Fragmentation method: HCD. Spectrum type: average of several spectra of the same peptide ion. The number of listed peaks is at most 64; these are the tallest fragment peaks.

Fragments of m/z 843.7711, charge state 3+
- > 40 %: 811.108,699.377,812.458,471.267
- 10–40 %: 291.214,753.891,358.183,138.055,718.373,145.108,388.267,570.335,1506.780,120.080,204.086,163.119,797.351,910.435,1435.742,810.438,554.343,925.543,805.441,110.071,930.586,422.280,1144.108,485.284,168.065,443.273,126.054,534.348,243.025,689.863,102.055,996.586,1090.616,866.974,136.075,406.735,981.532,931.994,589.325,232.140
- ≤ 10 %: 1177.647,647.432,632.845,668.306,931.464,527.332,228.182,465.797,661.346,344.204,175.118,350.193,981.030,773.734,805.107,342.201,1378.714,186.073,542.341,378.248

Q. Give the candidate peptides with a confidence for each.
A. [iTRAQ4plex]-SGS[Phospho]IVELLAGGGSSC[Carbamidomethyl]SPVLSRK[iTRAQ4plex] (95%)

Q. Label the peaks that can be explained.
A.
811.108	p-98^3+
699.377	b_6-98
812.458	b_7-98
471.267	b_4-98
291.214	y_1
753.891	y_14^2+
358.183	b_3-98
718.373	y_13^2+
145.108	intact tag
570.335	b_5-98
1506.780	y_14
797.351	b_6
910.435	b_7
1435.742	y_13
810.438	y_15^2+
925.543	b_8-98
930.586	y_7
422.280	y_6^2+
534.348	y_3
689.863	y_12^2+
102.055	imm(E)
996.586	b_9-98
1090.616	y_8
866.974	y_16^2+
981.532	y_18^2+ isotope
589.325	y_9^2+
232.140	b_1
1177.647	y_9
647.432	y_4
632.845	y_10^2+
668.306	b_5
465.797	y_7^2+
661.346	y_11^2+
981.030	y_18^2+
342.201	internal IVE
1378.714	y_12

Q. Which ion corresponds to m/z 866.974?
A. The ion y_16^2+ accounts for m/z 866.974: the last 16 residues (LLAGGGSSCSPVLSRK), charge 2+.

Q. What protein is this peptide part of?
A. Huntingtin (Htt, P42859), residues 396 to 417.

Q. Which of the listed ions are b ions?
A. b1, b5, b6 and b7.